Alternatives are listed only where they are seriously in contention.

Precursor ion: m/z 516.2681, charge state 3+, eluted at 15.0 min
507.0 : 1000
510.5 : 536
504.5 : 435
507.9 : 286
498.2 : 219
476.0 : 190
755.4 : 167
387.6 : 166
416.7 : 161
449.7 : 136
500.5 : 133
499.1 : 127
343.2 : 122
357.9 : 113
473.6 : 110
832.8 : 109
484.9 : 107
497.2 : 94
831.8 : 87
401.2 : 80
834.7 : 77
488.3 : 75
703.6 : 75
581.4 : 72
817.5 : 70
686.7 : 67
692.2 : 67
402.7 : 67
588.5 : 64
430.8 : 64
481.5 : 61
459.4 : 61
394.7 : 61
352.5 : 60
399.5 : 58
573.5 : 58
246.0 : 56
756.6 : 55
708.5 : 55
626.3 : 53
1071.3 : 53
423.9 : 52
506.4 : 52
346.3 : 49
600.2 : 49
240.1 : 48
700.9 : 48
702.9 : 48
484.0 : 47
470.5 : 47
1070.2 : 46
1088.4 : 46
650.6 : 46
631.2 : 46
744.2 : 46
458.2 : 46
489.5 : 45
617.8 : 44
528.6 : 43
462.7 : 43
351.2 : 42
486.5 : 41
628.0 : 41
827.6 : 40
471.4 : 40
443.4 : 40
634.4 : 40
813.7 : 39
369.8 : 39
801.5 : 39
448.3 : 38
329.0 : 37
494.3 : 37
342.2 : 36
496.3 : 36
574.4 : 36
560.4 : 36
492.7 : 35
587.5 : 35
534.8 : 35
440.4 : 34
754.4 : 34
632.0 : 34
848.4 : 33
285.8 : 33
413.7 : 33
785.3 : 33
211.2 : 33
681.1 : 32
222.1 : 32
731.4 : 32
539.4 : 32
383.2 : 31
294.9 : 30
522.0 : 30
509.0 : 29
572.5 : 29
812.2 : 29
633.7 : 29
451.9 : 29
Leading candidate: EGVTKEEADEIKAK [confident, 98%]
Mods: none; Chemical formula: C65H111N17O26; Theoretical neutral mass: 1545.7886 Da; Bond coverage: 4 of 13; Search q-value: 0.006; Protein: Large ribosomal subunit protein bL12 (rplL, A0A4V1GMH2); Observed mass: 1545.782 Da; Order not fixed by the main ion series: G2-D9, K12-K14
Assigned peaks:
346.3	y3
459.4	y4
473.6	y13³⁺
497.2	b5-H2O
498.2	b5-NH3
510.5	precursor-H2O³⁺
588.5	y5
755.4	b7-H2O
756.6	b7-H2O+i

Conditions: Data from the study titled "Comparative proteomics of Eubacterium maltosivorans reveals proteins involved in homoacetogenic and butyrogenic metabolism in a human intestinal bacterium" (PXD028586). Species sampled: Eubacterium maltosivorans. Eubacterium maltosivorans, a human intestinal acetogen, was grown on lactate plus acetate, on H2/CO2, or on glucose to find proteins involved in lactate use and in the Wood-Ljungdahl pathway. Cell proteomes from each growth condition (three biological replicates each) were compared. Cells harvested at late exponential phase; in-stage-tip preparation with DTT reduction, acrylamide alkylation, on-tip trypsin digestion on C18 membranes; nanoLC-MS/MS on an LTQ-Orbitrap XL. The sample: material: cells; time: late exponential phase. The protease here was trypsin. Fragmentation by CID. Expect fragment mass errors of up to 0.5 m/z.